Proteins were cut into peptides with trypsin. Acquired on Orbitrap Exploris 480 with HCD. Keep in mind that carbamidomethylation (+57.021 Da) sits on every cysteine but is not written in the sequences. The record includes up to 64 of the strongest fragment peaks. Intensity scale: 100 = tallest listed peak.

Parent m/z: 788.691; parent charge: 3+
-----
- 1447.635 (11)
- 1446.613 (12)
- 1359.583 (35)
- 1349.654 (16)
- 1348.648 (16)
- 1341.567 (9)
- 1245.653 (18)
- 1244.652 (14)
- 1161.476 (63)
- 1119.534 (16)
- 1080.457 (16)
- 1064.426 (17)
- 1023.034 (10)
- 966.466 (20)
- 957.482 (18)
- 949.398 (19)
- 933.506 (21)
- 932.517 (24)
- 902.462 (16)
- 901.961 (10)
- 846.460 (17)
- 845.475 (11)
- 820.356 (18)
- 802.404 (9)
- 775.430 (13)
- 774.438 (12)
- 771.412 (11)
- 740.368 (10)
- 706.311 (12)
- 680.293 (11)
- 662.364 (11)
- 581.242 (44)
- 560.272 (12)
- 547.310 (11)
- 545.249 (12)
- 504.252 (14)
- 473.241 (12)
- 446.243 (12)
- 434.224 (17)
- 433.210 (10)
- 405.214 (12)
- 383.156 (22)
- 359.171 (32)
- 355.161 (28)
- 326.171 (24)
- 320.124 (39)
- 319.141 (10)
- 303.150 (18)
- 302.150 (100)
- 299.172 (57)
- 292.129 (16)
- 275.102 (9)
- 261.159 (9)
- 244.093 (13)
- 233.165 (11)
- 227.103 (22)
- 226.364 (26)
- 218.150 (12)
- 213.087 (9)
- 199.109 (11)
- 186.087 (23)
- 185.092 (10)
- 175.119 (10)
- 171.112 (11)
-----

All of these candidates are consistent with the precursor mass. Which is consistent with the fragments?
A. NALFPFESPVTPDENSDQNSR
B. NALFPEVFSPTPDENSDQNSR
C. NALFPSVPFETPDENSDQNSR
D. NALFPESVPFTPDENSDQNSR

B fits best. Compare the matched b and y ions: 11 for A, 15 for B, 11 for C and 11 for D.

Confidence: probable, 90%
Peak identities: 175.12: y1, 186.09: b2, 299.17: b3, 326.17: internal PEV, 359.17: y3-NH3, 433.21: internal FSPT, 446.24: b4, 473.24: internal FPEV, 504.25: y4, 560.27: internal PEVFS, 581.24: y10^2+, 680.29: y12^2+, 706.31: y6, 771.41: b7, 820.36: y7, 949.40: y8, 1064.43: y9, 1161.48: y10, 1341.57: y12-H2O, 1359.58: y12, 1446.61: y13